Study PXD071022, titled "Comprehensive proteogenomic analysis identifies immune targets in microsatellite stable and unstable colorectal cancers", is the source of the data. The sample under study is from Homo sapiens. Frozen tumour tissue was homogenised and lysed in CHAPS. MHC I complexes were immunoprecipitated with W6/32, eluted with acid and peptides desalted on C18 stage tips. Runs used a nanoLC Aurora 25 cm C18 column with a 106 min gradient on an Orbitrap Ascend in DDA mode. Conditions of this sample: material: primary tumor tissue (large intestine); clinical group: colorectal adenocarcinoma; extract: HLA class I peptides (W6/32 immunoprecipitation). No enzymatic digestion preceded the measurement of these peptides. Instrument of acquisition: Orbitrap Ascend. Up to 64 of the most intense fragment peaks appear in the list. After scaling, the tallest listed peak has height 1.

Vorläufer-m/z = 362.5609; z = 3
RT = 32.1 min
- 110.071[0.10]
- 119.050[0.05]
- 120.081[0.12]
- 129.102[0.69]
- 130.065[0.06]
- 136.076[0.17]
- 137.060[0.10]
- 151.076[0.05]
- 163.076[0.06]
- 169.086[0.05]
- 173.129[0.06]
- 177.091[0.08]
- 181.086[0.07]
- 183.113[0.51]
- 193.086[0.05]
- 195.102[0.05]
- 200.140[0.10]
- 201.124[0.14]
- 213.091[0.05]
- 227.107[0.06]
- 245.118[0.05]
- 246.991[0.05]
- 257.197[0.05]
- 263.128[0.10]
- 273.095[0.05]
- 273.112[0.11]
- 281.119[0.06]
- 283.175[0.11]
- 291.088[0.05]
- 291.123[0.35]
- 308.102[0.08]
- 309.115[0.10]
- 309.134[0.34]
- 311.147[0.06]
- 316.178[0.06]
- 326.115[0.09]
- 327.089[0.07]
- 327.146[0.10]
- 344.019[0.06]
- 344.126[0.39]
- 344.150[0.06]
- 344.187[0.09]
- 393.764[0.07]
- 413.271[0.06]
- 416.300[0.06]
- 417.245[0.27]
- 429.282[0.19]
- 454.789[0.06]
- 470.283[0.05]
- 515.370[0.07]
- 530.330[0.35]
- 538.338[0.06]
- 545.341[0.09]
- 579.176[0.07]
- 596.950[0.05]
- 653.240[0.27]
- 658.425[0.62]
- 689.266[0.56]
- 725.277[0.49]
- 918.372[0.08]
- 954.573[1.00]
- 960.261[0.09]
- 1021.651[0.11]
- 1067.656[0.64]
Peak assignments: y3 417.245 | y4 530.330 | y5 658.425 | y6(2+) 393.764 | y7(2+) 429.282 | b7(2+) 413.271 | b8 954.573 | b5-H2O 538.338 | a2 201.124
Suggested sequence: EVAKKIREL
Chance of being right: 0.99
Precursor error: +0.4 ppm; Share of listed intensity explained: 27%; Backbone bonds with an ion: 7 of 8; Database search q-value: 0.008; Neutral mass: 1084.661 Da; Residues whose order the peaks leave open: E1-V2